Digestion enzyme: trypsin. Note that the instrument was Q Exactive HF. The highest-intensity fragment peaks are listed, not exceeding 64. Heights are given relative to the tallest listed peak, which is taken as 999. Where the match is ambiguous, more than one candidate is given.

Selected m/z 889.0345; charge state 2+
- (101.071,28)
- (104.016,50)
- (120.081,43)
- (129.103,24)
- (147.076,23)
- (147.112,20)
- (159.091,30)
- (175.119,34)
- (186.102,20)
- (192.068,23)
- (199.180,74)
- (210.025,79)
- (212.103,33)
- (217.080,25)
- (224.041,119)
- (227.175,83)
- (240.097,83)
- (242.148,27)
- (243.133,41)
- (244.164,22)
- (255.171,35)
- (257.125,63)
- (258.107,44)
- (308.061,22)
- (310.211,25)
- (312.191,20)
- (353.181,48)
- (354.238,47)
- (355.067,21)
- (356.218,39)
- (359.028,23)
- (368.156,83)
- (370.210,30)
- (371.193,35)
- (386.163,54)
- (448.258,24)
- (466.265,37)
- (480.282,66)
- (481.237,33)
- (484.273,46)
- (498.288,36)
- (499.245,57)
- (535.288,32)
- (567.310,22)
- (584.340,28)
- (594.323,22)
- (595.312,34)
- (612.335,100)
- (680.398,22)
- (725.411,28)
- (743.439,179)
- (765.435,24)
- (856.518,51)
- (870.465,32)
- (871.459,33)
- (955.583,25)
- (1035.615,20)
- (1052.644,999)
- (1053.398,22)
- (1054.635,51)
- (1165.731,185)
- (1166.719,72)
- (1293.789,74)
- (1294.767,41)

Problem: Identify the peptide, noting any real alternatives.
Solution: ILEQQLPVLPLASSLR
Assignment confidence: 0.99

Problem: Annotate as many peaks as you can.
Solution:
mz,ion
175.119,y1
743.439,y7
856.518,y8
955.583,y9
1052.644,y10
1165.731,y11
1293.789,y12
227.175,b2
356.218,b3
484.273,b4
612.335,b5
725.411,b6
1035.615,y10-NH3
466.265,b4-H2O
594.323,b5-H2O
595.312,b5-NH3
199.180,a2
584.340,a5
240.097,internal-EQ-H2O
242.148,internal-QL
243.133,internal-LE
257.125,internal-QQ
258.107,internal-EQ
310.211,internal-LPV
353.181,internal-LEQ-H2O
368.156,internal-EQQ-H2O
370.210,internal-QQL
371.193,internal-LEQ
386.163,internal-EQQ
101.071,immonium Q

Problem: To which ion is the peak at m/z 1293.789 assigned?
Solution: At m/z 1293.789: y12, corresponding to the last 12 residues (QLPVLPLASSLR), charge 1+.

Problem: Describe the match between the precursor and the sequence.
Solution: The theoretical m/z is 889.0327, which gives an error of +2.0 ppm.

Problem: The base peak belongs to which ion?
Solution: The annotation at m/z 1052.644 is y10, which stands for the last 10 residues (PVLPLASSLR), charge 1+.